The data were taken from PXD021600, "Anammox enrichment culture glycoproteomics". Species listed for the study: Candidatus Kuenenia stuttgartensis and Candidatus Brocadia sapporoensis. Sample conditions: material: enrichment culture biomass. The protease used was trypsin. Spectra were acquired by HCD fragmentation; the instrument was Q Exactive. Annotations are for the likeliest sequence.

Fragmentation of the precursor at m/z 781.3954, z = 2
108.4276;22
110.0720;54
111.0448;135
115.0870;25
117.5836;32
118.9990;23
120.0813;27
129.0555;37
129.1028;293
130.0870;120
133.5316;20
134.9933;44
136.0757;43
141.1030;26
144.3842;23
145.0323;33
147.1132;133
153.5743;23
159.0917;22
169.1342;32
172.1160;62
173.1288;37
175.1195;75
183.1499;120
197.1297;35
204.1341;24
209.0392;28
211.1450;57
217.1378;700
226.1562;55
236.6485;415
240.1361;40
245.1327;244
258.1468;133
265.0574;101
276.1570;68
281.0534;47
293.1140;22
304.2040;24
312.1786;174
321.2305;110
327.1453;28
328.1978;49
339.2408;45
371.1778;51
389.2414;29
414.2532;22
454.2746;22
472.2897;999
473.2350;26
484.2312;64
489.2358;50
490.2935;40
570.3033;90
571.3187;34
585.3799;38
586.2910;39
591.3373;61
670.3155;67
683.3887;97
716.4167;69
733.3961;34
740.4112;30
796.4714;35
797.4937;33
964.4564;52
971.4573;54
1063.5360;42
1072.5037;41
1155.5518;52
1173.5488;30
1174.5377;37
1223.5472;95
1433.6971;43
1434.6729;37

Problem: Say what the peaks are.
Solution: 129.1028 (y1-H2O) | 258.1468 (y2-H2O) | 147.1132 (y1) | 130.0870 (y1-NH3) | 321.2305 (b3-H2O) | 1223.5472 (y10) | 276.1570 (y2) | 591.3373 (y5) | 226.1562 (b2) | 971.4573 (b8) | 1155.5518 (b10-H2O) | 964.4564 (y8) | 339.2408 (b3) | 1433.6971 (y12) | 1063.5360 (y9) | 1072.5037 (b9) | 490.2935 (y4) | 1173.5488 (b10) | 389.2414 (y3)

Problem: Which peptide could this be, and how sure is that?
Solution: KPIC[Carbamidomethyl]VEEDTTIEK
Conf.: near certain
Lower-ranked matches: none close